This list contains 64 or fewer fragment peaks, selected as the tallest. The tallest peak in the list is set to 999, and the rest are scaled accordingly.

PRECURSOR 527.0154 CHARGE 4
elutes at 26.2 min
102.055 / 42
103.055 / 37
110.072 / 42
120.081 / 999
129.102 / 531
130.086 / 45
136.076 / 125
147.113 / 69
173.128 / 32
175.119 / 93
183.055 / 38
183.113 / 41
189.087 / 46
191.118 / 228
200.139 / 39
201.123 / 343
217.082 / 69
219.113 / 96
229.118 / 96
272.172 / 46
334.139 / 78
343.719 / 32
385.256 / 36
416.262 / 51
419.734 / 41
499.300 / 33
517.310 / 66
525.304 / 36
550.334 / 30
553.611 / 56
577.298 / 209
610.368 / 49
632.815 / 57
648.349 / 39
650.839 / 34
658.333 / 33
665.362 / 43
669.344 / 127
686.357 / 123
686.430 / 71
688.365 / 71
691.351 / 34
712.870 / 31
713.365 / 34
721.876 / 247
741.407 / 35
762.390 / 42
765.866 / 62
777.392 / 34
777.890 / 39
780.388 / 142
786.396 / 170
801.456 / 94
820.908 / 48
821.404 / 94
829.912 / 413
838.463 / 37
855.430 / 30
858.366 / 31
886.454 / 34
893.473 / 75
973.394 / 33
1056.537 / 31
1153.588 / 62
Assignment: FADLSEAAN(+0.98)RNNDALRQAK
Confidence in the match: speculative, 35%
Lower-ranked matches: FADLSEAANRNN(+0.98)DALRQAK, speculative, 30%; FADLSEAANRN(+0.98)NDALRQAK, speculative, 30%
Same sequence; the site is what is uncertain.
From protein: Vimentin (VIM, P08670) | Location: 295-313 | Organism: Homo sapiens | Observed mass: 2104.032 Da
Fragment matches for the leading candidate:
102.055  imm(E)
120.081  imm(F)
129.102  y1-H2O
130.086  y1-NH3
147.113  y1
189.087  SE-CO internal
191.118  a2
200.139  y2-H2O
201.123  y2-NH3
217.082  SE internal
219.113  b2
229.118  DL internal
334.139  b3
343.719  y6++
553.611  y15+++
650.839  y11++
686.357  y12++
686.430  y6
712.870  y13-H2O++
713.365  y13-NH3++
721.876  y13++
777.392  y14-H2O++
777.890  y14-NH3++
786.396  y14++
801.456  y7
820.908  y15-H2O++
821.404  y15-NH3++
829.912  y15++
886.454  y16++

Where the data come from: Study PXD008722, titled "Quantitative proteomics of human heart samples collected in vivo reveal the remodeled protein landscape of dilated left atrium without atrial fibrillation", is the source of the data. The sample was prepared from Homo sapiens. Sample details: material: right atrium biopsy; clinical group: mitral valve regurgitation; fraction: 7. Protease for the digest: trypsin. Instrument = Q Exactive; fragmentation = HCD.